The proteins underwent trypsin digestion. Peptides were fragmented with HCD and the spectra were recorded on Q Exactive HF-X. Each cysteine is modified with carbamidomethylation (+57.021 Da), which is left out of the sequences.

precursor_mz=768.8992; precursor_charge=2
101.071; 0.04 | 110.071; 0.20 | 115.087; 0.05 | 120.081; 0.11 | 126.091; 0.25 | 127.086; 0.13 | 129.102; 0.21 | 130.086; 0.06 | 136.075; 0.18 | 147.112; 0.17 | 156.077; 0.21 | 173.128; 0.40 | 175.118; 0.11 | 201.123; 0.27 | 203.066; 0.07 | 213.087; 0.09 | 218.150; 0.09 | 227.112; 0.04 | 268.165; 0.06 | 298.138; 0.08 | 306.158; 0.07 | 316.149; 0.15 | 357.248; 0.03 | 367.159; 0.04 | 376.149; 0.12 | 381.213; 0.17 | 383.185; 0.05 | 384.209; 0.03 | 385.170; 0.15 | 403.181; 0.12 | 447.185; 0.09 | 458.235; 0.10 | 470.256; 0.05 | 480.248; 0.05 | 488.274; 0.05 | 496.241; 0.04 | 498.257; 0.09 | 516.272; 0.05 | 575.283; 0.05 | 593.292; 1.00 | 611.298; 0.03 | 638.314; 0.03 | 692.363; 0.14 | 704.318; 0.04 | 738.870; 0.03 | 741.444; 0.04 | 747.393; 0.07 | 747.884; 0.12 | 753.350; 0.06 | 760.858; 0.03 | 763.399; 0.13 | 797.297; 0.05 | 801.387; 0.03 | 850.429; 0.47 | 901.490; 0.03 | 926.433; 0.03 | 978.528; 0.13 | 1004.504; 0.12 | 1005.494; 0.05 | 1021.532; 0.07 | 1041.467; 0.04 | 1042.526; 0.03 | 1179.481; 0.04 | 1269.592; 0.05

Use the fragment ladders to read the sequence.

The neutral mass calculated from the precursor m/z 768.8992 and charge 2+ is 1535.784 Da.

y ions read from the C-terminal end; the starting point is water plus a proton (19.018):
y1 147.112: +128.094 = K
y2 218.150: +71.038 = A
y3 381.213: +163.063 = Y
y4 496.241: +115.028 = D
y5 593.292: +97.051 = P
y6 692.363: +99.071 = V
y7 763.399: +71.036 = A
y8 850.429: +87.030 = S
y9 1021.532: +171.103 = K(+43.01)
Final y -> MH+: 515.26 = a stretch of undetermined residues

Start at 1.007 (a proton) and follow the b series from the N-terminus:
b2 201.123: +200.116 = possibly L/I + S, or T + V (order not shown)
b3 316.149: +115.026 = D
b4 403.181: +87.032 = S
b5 516.272: +113.091 = L/I

So far the sequence reads (200.116 Da)DSLK[Carbamyl]SAVPDYAK, with masses in place of the unread parts. L is written for L/I.

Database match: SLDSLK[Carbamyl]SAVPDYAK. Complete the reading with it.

The gap of 200.116 is SL, calculated 200.116.
Whole peptide: calculated 1535.783 Da, measured 1535.784.

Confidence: fairly high
Assignments:
593.292: y5
850.429: y8
173.128: a2
201.123: b2
129.102: y1-H2O
136.075: Imm-Y
381.213: y3
147.112: y1
385.170: b4-H2O
316.149: b3
692.363: y6
763.399: y7
403.181: b4
1004.504: y9-NH3
376.149: int PDY
213.087: int PD
447.185: int PDYA
218.150: y2
498.257: b5-H2O
298.138: b3-H2O
1021.532: y9
203.066: int DS
130.086: y1-NH3
268.165: int AVP
488.274: a5
575.283: y5-H2O
516.272: b5
496.241: y4